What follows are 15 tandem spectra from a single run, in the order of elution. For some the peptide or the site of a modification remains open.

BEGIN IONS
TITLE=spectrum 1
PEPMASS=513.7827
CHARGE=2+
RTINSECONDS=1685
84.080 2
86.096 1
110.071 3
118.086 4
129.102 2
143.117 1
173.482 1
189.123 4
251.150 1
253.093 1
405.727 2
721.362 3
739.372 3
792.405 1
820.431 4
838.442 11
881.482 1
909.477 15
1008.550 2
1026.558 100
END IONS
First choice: KLHDGTSVAV
Chance of being right: 90%
Monoisotopic mass: 1025.5506 Da
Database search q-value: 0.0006
Protein's organism: Homo sapiens
Assigned peaks:
118.09: y(1)
189.12: y(2)
739.37: b(7)
838.44: b(8)
909.48: b(9)
721.36: b(7)-H2O
820.43: b(8)-H2O
881.48: a(9)
1026.56: parent
84.08: imm. K-NH3
86.10: imm. L/I
110.07: imm. H

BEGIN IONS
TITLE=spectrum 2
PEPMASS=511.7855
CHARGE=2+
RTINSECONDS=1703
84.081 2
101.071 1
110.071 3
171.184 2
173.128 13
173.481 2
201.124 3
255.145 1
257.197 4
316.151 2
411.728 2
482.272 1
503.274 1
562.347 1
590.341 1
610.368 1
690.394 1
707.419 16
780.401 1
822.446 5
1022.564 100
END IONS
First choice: TVDPKLNHV
Chance of being right: 99%
Monoisotopic mass: 1021.5556 Da
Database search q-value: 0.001
Protein's organism: Homo sapiens
Assigned peaks:
255.15: y(2)
482.27: y(4)
610.37: y(5)
707.42: y(6)
822.45: y(7)
411.73: y(7)²⁺
201.12: b(2)
316.15: b(3)
690.39: y(6)-NH3
173.13: a(2)
503.27: parent-NH3²⁺
1022.56: parent
590.34: internal-PKLNH
84.08: imm. K-NH3
110.07: imm. H

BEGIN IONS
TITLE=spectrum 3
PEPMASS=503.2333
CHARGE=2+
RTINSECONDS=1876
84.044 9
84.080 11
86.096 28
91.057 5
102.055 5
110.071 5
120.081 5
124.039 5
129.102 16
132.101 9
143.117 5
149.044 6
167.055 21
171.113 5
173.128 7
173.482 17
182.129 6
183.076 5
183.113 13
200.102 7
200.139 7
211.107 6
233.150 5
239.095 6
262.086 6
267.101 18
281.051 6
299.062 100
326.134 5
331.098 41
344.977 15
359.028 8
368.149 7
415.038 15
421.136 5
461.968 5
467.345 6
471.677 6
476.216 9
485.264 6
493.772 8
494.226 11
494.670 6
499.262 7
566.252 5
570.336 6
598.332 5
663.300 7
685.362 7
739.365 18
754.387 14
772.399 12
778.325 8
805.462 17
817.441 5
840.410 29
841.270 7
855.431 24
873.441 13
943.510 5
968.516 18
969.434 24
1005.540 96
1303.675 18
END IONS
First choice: QVDPPTTTM[+15.9949]
Chance of being right: 90%
Monoisotopic mass: 1004.4485 Da
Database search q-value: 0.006
Protein's organism: Homo sapiens
Assigned peaks:
267.10: y(2)
368.15: y(3)
566.25: y(5)
663.30: y(6)
778.33: y(7)
739.37: b(7)
840.41: b(8)
102.06: y(1)-CH4SO
211.11: b(2)-NH3
326.13: b(3)-NH3
200.14: a(2)
494.23: parent-H2O²⁺
84.04: imm. Q-NH3

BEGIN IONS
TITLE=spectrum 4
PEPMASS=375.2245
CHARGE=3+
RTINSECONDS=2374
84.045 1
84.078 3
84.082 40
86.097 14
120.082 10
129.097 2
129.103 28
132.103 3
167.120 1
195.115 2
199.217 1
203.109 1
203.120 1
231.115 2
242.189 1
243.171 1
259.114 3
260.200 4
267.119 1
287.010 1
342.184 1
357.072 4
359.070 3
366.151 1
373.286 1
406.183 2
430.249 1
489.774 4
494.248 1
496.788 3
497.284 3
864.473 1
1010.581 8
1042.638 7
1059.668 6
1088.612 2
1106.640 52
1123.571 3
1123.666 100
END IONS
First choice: KM[+15.9949]FAKELKL
Chance of being right: 90%
Monoisotopic mass: 1122.6471 Da
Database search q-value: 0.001
Protein's organism: Homo sapiens
Assigned peaks:
132.10: y(1)
260.20: y(2)
373.29: y(3)
494.25: b(4)
864.47: b(7)
496.79: b(8)²⁺
242.19: y(2)-H2O
243.17: y(2)-NH3
489.77: y(8)-NH3²⁺
259.11: b(2)-NH3
406.18: b(3)-NH3
430.25: b(4)-CH4SO
1123.67: parent
84.05: imm. E-H2O
84.08: imm. K-NH3
86.10: imm. L/I
120.08: imm. F

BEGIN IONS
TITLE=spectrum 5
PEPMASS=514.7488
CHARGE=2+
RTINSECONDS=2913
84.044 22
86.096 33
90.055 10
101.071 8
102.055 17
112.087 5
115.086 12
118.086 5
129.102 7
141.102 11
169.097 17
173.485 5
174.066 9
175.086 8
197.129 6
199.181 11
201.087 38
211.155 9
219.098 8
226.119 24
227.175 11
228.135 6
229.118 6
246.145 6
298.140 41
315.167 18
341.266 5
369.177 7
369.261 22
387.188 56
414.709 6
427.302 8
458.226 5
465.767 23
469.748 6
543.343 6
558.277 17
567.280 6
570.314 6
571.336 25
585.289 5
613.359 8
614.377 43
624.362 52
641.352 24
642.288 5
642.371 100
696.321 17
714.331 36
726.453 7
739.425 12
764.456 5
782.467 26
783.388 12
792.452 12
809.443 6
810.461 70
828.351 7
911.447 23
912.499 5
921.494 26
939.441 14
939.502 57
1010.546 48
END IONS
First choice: QIIDDEPQA
Chance of being right: 90%
Monoisotopic mass: 1027.4822 Da
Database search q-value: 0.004
Protein's organism: Homo sapiens
Assigned peaks:
90.06: y(1)
315.17: y(3)
585.29: b(5)
714.33: b(6)
939.44: b(8)
201.09: y(2)-NH3
298.14: y(3)-NH3
567.28: b(5)-H2O
696.32: b(6)-H2O
101.07: a(1)
911.45: a(8)
84.04: imm. E-H2O
86.10: imm. L/I
102.06: imm. E

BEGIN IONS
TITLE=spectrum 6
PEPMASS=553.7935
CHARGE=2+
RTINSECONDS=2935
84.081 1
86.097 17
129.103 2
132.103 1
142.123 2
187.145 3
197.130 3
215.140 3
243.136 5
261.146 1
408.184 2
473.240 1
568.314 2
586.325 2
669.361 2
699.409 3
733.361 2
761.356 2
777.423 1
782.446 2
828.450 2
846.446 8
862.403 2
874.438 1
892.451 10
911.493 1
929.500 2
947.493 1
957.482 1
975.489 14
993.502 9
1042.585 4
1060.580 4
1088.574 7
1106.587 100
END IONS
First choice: ITDKQLM[+15.9949]EI
Chance of being right: 99%
Monoisotopic mass: 1105.5689 Da
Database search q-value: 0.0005
Protein's organism: Homo sapiens
Assigned peaks:
132.10: y(1)
261.15: y(2)
408.18: y(3)
777.42: y(6)
892.45: y(7)
993.50: y(8)
215.14: b(2)
586.33: b(5)
699.41: b(6)
846.45: b(7)
975.49: b(8)
243.14: y(2)-H2O
828.45: y(7)-CH4SO
874.44: y(7)-H2O
929.50: y(8)-CH4SO
197.13: b(2)-H2O
568.31: b(5)-H2O
782.45: b(7)-CH4SO
911.49: b(8)-CH4SO
957.48: b(8)-H2O
187.15: a(2)
947.49: a(8)
1106.59: parent
473.24: internal-TDKQ
84.08: imm. K-NH3
86.10: imm. L/I

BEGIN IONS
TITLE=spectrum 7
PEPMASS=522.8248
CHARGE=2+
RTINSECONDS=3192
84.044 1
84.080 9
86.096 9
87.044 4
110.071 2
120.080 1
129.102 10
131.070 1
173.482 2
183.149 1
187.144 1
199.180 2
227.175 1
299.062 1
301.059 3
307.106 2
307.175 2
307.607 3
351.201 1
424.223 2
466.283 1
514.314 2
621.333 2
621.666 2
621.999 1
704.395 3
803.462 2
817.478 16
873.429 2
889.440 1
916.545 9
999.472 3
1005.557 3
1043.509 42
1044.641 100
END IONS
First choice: KVSSLIERI
Chance of being right: 80%
Alternatives: KIVAQLGKST (10%)
Another sequence also explains some of the peaks.
Assigned peaks (top candidate):
817.48: y(7)
916.55: y(8)
514.31: parent-NH3²⁺
1044.64: parent
84.04: imm. E-H2O
84.08: imm. K-NH3
86.10: imm. L/I

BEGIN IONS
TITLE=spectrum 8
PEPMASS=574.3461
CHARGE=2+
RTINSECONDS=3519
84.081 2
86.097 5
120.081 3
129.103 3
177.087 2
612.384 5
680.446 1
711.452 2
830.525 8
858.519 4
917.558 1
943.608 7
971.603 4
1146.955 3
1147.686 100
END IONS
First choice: RLVKDVFISA
Chance of being right: 90%
Monoisotopic mass: 1146.6761 Da
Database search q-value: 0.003
Protein's organism: Homo sapiens
Assigned peaks:
177.09: y(2)
612.38: b(5)
711.45: b(6)
858.52: b(7)
971.60: b(8)
830.53: a(7)
943.61: a(8)
1147.69: parent
84.08: imm. K-NH3
86.10: imm. L/I
120.08: imm. F

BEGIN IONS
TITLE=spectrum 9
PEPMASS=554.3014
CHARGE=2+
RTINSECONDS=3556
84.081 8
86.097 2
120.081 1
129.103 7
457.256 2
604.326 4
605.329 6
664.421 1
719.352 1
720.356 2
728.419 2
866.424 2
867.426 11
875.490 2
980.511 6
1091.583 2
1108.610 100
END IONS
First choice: KLFDFPGRGA
Chance of being right: 90%
Monoisotopic mass: 1106.5873 Da
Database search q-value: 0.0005
Protein's organism: Homo sapiens
Assigned peaks:
457.26: y(5)
604.33: y(6)
719.35: y(7)
866.42: y(8)
84.08: imm. K-NH3
86.10: imm. L/I
120.08: imm. F

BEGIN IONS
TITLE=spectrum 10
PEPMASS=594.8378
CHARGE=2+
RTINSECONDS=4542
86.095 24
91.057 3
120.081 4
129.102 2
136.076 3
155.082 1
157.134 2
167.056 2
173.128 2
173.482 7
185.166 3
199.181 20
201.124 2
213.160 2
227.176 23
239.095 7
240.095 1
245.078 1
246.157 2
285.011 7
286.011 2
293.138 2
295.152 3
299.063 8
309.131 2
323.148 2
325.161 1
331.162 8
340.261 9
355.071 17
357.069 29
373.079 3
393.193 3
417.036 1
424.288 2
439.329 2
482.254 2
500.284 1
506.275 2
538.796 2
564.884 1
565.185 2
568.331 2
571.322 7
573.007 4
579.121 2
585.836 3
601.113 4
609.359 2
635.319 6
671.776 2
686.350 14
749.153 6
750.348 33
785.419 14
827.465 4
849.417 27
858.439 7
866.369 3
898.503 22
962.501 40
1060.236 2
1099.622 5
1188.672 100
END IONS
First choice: ILLVDEIM[+15.9949]RA
Chance of being right: 99%
Monoisotopic mass: 1187.6584 Da
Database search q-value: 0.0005
Assigned peaks:
246.16: y(2)
393.19: y(3)
506.28: y(4)
635.32: y(5)
750.35: y(6)
849.42: y(7)
962.50: y(8)
227.18: b(2)
340.26: b(3)
439.33: b(4)
1099.62: b(9)
571.32: y(5)-CH4SO
686.35: y(6)-CH4SO
785.42: y(7)-CH4SO
898.50: y(8)-CH4SO
199.18: a(2)
585.84: parent-H2O²⁺
1188.67: parent
86.10: imm. L/I

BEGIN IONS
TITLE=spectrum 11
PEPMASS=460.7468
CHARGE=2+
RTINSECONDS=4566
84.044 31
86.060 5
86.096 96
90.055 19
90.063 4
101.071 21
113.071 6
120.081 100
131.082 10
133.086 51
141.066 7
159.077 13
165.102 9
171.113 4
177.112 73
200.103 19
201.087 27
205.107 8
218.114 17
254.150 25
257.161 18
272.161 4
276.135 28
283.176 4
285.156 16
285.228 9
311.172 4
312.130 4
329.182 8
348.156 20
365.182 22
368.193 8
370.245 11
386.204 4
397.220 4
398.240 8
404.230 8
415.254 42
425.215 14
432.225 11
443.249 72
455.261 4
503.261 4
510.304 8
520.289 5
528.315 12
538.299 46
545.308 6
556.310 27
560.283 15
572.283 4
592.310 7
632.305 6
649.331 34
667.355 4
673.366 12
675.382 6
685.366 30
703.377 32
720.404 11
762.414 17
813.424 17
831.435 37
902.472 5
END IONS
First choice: GTIGGGIFQA
Chance of being right: 99%
Monoisotopic mass: 919.4763 Da
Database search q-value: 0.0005
Protein's organism: Homo sapiens
Assigned peaks:
90.06: y(1)
218.11: y(2)
365.18: y(3)
592.31: y(6)
649.33: y(7)
762.41: y(8)
159.08: b(2)
272.16: b(3)
329.18: b(4)
386.20: b(5)
556.31: b(7)
703.38: b(8)
831.44: b(9)
200.10: y(2)-H2O
201.09: y(2)-NH3
348.16: y(3)-NH3
632.31: y(7)-NH3
141.07: b(2)-H2O
254.15: b(3)-H2O
311.17: b(4)-H2O
368.19: b(5)-H2O
425.22: b(6)-H2O
538.30: b(7)-H2O
685.37: b(8)-H2O
813.42: b(9)-H2O
131.08: a(2)
528.32: a(7)
675.38: a(8)
171.11: internal-IG
276.14: internal-FQ
285.16: internal-IGGG
84.04: imm. Q-NH3
86.10: imm. L/I
101.07: imm. Q
120.08: imm. F

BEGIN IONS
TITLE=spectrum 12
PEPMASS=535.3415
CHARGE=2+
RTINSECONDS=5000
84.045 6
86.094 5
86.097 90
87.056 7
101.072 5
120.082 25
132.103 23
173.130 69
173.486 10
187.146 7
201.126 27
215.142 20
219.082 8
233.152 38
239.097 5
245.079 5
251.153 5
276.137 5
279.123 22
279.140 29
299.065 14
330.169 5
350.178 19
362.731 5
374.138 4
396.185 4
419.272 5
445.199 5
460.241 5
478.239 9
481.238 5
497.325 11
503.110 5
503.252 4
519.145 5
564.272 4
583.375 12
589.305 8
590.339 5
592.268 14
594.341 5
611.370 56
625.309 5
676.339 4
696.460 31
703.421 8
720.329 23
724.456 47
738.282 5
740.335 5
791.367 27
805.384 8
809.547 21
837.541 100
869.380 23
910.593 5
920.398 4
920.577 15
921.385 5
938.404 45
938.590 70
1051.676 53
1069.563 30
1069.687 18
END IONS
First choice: RVLQNLLTI
Chance of being right: 99%
Monoisotopic mass: 1068.6655 Da
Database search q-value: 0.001
Protein's organism: Homo sapiens
Assigned peaks:
132.10: y(1)
233.15: y(2)
497.33: b(4)
611.37: b(5)
724.46: b(6)
362.73: b(6)²⁺
837.54: b(7)
419.27: b(7)²⁺
938.59: b(8)
215.14: y(2)-H2O
594.34: b(5)-NH3
920.58: b(8)-H2O
583.38: a(5)
696.46: a(6)
809.55: a(7)
910.59: a(8)
1069.69: parent
84.05: imm. Q-NH3
86.10: imm. L/I
87.06: imm. N
101.07: imm. Q
Likely co-fragmented peptide: SLEDFQAM[+15.9949]L/2 at m/z 535.25, with b(2) 201.13, y(2) 279.14, b(3) 330.17, y(3) 350.18, b(4) 445.20, y(4) 478.24, b(5) 592.27, y(5) 625.31, b(6) 720.33, y(6) 740.34, b(7) 791.37, y(7) 869.38, b(8) 938.40

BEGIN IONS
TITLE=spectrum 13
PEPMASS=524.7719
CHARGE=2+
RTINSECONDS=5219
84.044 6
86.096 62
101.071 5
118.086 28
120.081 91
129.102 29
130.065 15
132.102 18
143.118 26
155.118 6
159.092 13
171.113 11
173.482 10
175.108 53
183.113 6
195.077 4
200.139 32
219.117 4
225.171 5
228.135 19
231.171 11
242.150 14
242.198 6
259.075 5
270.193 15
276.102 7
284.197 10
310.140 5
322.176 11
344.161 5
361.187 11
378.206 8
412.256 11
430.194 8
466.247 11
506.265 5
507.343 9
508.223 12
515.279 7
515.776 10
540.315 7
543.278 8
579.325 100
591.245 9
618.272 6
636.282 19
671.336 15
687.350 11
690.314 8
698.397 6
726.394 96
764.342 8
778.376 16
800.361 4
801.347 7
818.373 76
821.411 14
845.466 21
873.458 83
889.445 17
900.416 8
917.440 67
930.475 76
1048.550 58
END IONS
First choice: NLSDLQM[+15.9949]VL
Chance of being right: 99%
Monoisotopic mass: 1047.5270 Da
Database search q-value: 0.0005
Protein's organism: Homo sapiens
Assigned peaks:
132.10: y(1)
231.17: y(2)
378.21: y(3)
506.27: y(4)
821.41: y(7)
228.14: b(2)
430.19: b(4)
543.28: b(5)
671.34: b(6)
818.37: b(7)
917.44: b(8)
800.36: b(7)-H2O
801.35: b(7)-NH3
900.42: b(8)-NH3
200.14: a(2)
889.45: a(8)
84.04: imm. Q-NH3
86.10: imm. L/I
101.07: imm. Q
Likely co-fragmented peptide: RLPPDFFGV/2 at m/z 524.29, with y(1) 118.09, y(2) 175.11, b(2) 270.19, y(3) 322.18, b(5) 579.33, b(6) 726.39, y(7) 778.38, b(7) 873.46

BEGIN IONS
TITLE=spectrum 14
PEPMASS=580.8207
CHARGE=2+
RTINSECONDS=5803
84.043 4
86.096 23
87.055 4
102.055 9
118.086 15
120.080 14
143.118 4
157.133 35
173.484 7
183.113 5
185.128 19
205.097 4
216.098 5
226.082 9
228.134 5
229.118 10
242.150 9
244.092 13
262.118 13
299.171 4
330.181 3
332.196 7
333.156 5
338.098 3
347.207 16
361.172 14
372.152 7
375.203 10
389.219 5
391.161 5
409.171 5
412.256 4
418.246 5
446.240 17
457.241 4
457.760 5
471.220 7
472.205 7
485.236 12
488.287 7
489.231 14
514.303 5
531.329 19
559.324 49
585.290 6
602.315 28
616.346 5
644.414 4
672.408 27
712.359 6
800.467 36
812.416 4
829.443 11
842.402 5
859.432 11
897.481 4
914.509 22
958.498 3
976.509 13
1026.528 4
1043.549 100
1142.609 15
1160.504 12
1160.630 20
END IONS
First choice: AIFGGILQNEV
Chance of being right: 99%
Monoisotopic mass: 1159.6237 Da
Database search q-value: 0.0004
Protein's organism: Homo sapiens
Assigned peaks:
118.09: y(1)
361.17: y(3)
489.23: y(4)
602.32: y(5)
829.44: y(8)
976.51: y(9)
185.13: b(2)
332.20: b(3)
389.22: b(4)
446.24: b(5)
559.32: b(6)
672.41: b(7)
800.47: b(8)
914.51: b(9)
1043.55: b(10)
229.12: y(2)-H2O
471.22: y(4)-H2O
472.21: y(4)-NH3
585.29: y(5)-NH3
812.42: y(8)-NH3
958.50: y(9)-H2O
897.48: b(9)-NH3
1026.53: b(10)-NH3
157.13: a(2)
418.25: a(5)
531.33: a(6)
644.41: a(7)
1160.63: parent
205.10: internal-FG
216.10: internal-NE-CO
226.08: internal-NE-H2O
228.13: internal-GGI
242.15: internal-LQ
244.09: internal-NE
262.12: internal-FGG
372.15: internal-QNE
375.20: internal-IFGG
412.26: internal-GILQ
485.24: internal-LQNE
84.04: imm. E-H2O
86.10: imm. L/I
87.06: imm. N
102.06: imm. E
120.08: imm. F

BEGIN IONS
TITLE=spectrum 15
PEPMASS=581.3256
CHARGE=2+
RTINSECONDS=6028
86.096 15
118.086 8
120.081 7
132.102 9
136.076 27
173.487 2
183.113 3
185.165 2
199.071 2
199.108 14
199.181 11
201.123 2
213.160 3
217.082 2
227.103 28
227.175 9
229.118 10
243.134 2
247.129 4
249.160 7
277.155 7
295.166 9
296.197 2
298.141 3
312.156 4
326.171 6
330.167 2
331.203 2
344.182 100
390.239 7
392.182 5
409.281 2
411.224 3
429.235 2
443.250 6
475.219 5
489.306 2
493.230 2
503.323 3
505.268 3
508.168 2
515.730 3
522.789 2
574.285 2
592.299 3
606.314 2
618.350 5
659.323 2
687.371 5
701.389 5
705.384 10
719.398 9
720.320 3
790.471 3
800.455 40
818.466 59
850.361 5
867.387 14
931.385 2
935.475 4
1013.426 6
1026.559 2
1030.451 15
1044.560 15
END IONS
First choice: LLYLDTVPEV
Chance of being right: 99%
Monoisotopic mass: 1160.6329 Da
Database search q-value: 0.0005
Protein's organism: Homo sapiens
Assigned peaks:
118.09: y(1)
247.13: y(2)
344.18: y(3)
443.25: y(4)
659.32: y(6)
935.48: y(8)
227.18: b(2)
390.24: b(3)
503.32: b(4)
618.35: b(5)
719.40: b(6)
818.47: b(7)
1044.56: b(9)
229.12: y(2)-H2O
326.17: y(3)-H2O
701.39: b(6)-H2O
800.46: b(7)-H2O
1026.56: b(9)-H2O
199.18: a(2)
790.47: a(7)
183.11: internal-TV-H2O
199.07: internal-DT-H2O
199.11: internal-PE-CO
201.12: internal-TV
217.08: internal-DT
227.10: internal-PE
249.16: internal-LY-CO
277.16: internal-LY
312.16: internal-LDT-H2O
330.17: internal-LDT
392.18: internal-YLD
429.24: internal-LDTV
493.23: internal-YLDT
505.27: internal-LYLD
86.10: imm. L/I
136.08: imm. Y

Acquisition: The sample derives from Homo sapiens. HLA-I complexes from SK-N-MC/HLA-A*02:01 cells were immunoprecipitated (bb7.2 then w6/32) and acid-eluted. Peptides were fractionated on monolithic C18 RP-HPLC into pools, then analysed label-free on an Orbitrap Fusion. Recorded for this sample: run type: fraction series; strain: SK-N-MC expressing HLA-A*02:01; material: cells; health: Ewing sarcoma; treatment: untreated; extract: HLA class I peptides (bb7.2 immunoprecipitation); fraction: 2. Keep in mind that nobody digested this sample with a protease before measuring it. The mass spectrometer was Orbitrap Fusion.